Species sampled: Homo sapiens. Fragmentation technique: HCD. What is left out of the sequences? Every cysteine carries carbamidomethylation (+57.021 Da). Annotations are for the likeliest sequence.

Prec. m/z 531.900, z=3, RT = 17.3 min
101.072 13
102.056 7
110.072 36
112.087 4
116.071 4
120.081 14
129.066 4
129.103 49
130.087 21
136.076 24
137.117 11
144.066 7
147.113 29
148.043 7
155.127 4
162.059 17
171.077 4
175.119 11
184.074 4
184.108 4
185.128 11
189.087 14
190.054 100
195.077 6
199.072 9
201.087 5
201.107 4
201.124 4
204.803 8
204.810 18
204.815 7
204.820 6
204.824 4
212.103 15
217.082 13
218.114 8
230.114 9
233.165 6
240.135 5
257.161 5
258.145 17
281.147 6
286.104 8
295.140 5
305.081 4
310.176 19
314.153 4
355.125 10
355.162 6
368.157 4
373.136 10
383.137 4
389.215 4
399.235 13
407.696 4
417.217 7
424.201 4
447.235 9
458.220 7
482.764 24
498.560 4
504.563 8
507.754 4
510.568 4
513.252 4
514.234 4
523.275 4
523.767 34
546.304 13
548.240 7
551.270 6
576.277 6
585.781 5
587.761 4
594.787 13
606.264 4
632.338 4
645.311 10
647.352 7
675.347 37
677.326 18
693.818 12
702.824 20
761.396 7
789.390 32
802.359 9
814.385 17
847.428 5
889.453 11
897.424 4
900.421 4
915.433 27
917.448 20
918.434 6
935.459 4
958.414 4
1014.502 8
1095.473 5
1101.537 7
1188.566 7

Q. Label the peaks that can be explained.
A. [(147.113, "y1"), (310.176, "y2"), (447.235, "y3"), (576.277, "y4"), (677.326, "y5"), (814.385, "y6"), (407.696, "y6^2+"), (915.433, "y7"), (458.220, "y7^2+"), (1014.502, "y8"), (507.754, "y8^2+"), (1101.537, "y9"), (551.270, "y9^2+"), (1188.566, "y10"), (594.787, "y10^2+"), (645.311, "y11^2+"), (702.824, "y12^2+"), (190.054, "b1"), (305.081, "b2"), (129.103, "y1-H2O"), (130.087, "y1-NH3"), (897.424, "y7-H2O"), (585.781, "y10-H2O^2+"), (693.818, "y12-H2O^2+"), (162.059, "a1"), (510.568, "parent-CH4SO^3+"), (368.157, "internal HTE"), (102.056, "immonium E"), (110.072, "immonium H"), (136.076, "immonium Y")]

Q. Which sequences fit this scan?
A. (+42.01)-M(+15.99)DTSSVTHTEHYK
Match confidence: 0.99